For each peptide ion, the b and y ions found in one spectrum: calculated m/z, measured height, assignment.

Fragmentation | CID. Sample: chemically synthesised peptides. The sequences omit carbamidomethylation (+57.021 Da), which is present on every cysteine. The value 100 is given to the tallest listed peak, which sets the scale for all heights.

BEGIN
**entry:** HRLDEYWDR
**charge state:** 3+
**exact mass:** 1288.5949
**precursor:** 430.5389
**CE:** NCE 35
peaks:
147.587[2] "b2(2+)"
175.119[33] "y1"
238.616[2] "y3(2+)"
261.643[74] "b4(2+)"
290.146[12] "y2"
294.167[5] "b2"
320.148[5] "y4(2+)"
326.164[23] "b5(2+)"
384.669[100] "y5(2+)"
407.251[19] "b3"
476.225[40] "y3"
498.725[5] "y7(2+)"
500.735[37] "b7(2+)"
522.278[7] "b4"
558.249[72] "b8(2+)"
576.775[9] "y8(2+)"
639.289[12] "y4"
651.321[12] "b5"
768.331[14] "y5"
814.384[7] "b6"
END

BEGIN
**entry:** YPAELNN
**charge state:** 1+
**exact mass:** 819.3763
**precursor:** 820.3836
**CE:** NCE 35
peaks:
247.104[3] "y2"
261.123[5] "b2"
332.160[12] "b3"
360.188[7] "y3"
461.203[60] "b4"
489.230[8] "y4"
560.267[6] "y5"
574.287[88] "b5"
657.320[16] "y6"
688.330[100] "b6"
END

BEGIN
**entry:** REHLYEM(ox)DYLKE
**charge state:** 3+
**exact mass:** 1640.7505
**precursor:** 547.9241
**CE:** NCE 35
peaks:
268.651[8] "b4(2+)"
276.155[15] "y2"
286.151[4] "b2"
350.182[12] "b5(2+)"
389.239[8] "y3"
407.686[4] "y6(2+)"
414.704[19] "b6(2+)"
423.210[35] "b3"
472.207[4] "y7(2+)"
488.221[27] "b7(2+)"
536.294[100] "b4"
610.281[8] "y9(2+)"
627.266[73] "b9(2+)"
667.330[12] "y5"
683.808[58] "b10(2+)"
699.357[15] "b5"
747.856[19] "b11(2+)"
814.365[12] "y6"
828.400[8] "b6"
943.408[15] "y7"
1106.471[8] "y8"
END

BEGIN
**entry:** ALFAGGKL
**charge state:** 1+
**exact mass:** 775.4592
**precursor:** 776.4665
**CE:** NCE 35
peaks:
260.197[13] "y2"
317.218[19] "y3"
332.197[36] "b3"
374.240[45] "y4"
403.234[30] "b4"
445.277[57] "y5"
460.255[40] "b5"
517.277[97] "b6"
592.345[100] "y6"
645.372[98] "b7"
705.429[7] "y7"
END

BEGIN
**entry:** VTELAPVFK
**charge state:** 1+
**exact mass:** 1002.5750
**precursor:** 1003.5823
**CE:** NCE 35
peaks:
294.181[4] "y2"
393.250[1] "y3"
443.250[3] "b4"
490.302[100] "y4"
514.287[7] "b5"
561.340[13] "y5"
611.340[3] "b6"
674.424[16] "y6"
710.408[7] "b7"
803.466[8] "y7"
857.477[12] "b8"
904.514[2] "y8"
END

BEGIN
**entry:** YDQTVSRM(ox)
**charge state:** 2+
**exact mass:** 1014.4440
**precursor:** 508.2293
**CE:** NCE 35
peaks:
166.053[24] "y1"
279.098[19] "b2"
322.154[12] "y2"
369.184[31] "y6(2+)"
407.156[21] "b3"
409.186[100] "y3"
425.706[9] "b7(2+)"
426.698[9] "y7(2+)"
508.204[3] "b4"
607.272[31] "b5"
609.302[49] "y5"
694.304[3] "b6"
737.361[25] "y6"
850.405[35] "b7"
852.388[10] "y7"
END

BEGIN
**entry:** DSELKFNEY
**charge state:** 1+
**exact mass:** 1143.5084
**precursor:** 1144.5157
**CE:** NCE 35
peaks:
332.109[4] "b3"
445.193[29] "b4"
572.235[3] "y4"
573.288[15] "b5"
700.330[53] "y5"
720.356[75] "b6"
813.414[48] "y6"
834.399[39] "b7"
942.457[9] "y7"
963.442[100] "b8"
1029.489[64] "y8"
END

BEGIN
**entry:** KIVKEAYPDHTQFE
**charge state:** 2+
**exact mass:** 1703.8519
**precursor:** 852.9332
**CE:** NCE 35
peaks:
295.129[2] "y2"
341.255[5] "b3"
423.187[3] "y3"
469.350[8] "b4"
524.235[3] "y4"
591.319[6] "b10(2+)"
598.392[5] "b5"
641.843[5] "b11(2+)"
661.294[33] "y5"
669.429[15] "b6"
682.810[5] "y11(2+)"
705.872[33] "b12(2+)"
732.344[14] "y12(2+)"
776.321[4] "y6"
779.407[78] "b13(2+)"
788.886[20] "y13(2+)"
832.493[100] "b7"
873.374[81] "y7"
929.545[2] "b8"
1036.437[30] "y8"
1044.572[40] "b9"
1107.474[20] "y9"
1181.631[16] "b10"
1236.517[14] "y10"
1282.679[13] "b11"
1364.612[11] "y11"
1410.738[3] "b12"
1463.680[5] "y12"
END

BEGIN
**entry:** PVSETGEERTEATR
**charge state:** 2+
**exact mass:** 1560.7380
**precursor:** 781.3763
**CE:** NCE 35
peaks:
276.167[3] "y2"
284.160[6] "b3"
347.204[34] "y3"
413.203[6] "b4"
431.723[8] "y7(2+)"
476.246[6] "y4"
496.244[5] "y8(2+)"
514.251[4] "b5"
524.755[5] "y9(2+)"
543.757[2] "b10(2+)"
571.272[2] "b6"
575.278[100] "y10(2+)"
577.294[29] "y5"
608.278[3] "b11(2+)"
639.800[8] "y11(2+)"
643.797[5] "b12(2+)"
683.316[26] "y12(2+)"
694.320[5] "b13(2+)"
700.315[14] "b7"
733.395[39] "y6"
829.357[11] "b8"
862.438[37] "y7"
985.458[14] "b9"
991.480[1] "y8"
1048.502[4] "y9"
1086.506[3] "b10"
1149.549[5] "y10"
1215.549[51] "b11"
1286.586[7] "b12"
1365.624[3] "y12"
1387.634[19] "b13"
END

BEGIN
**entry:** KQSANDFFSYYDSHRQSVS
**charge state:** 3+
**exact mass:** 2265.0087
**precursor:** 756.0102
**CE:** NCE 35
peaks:
257.161[4] "b2"
292.150[2] "y3"
322.654[1] "b6(2+)"
357.188[5] "y6(2+)"
396.188[2] "b7(2+)"
400.704[7] "y7(2+)"
415.230[2] "b4"
420.209[4] "y4"
458.218[4] "y8(2+)"
469.722[2] "b8(2+)"
513.238[4] "b9(2+)"
529.273[5] "b5"
539.749[5] "y9(2+)"
576.310[21] "y5"
594.770[2] "b10(2+)"
621.281[14] "y10(2+)"
644.300[9] "b6"
664.797[13] "y11(2+)"
676.301[16] "b11(2+)"
713.369[30] "y6"
733.815[9] "b12(2+)"
738.331[100] "y12(2+)"
777.331[2] "b13(2+)"
791.368[4] "b7"
800.401[10] "y7"
811.865[31] "y13(2+)"
869.379[15] "y14(2+)"
915.428[21] "y8"
923.911[18] "b15(2+)"
926.400[6] "y15(2+)"
938.437[6] "b8"
961.919[6] "y16(2+)"
987.940[9] "b16(2+)"
1005.435[79] "y17(2+)"
1025.469[9] "b9"
1069.464[59] "y18(2+)"
1078.491[13] "y9"
1080.990[5] "b18(2+)"
1188.532[6] "b10"
1241.555[3] "y10"
1328.587[5] "y11"
1351.595[2] "b11"
1466.622[1] "b12"
1475.655[2] "y12"
END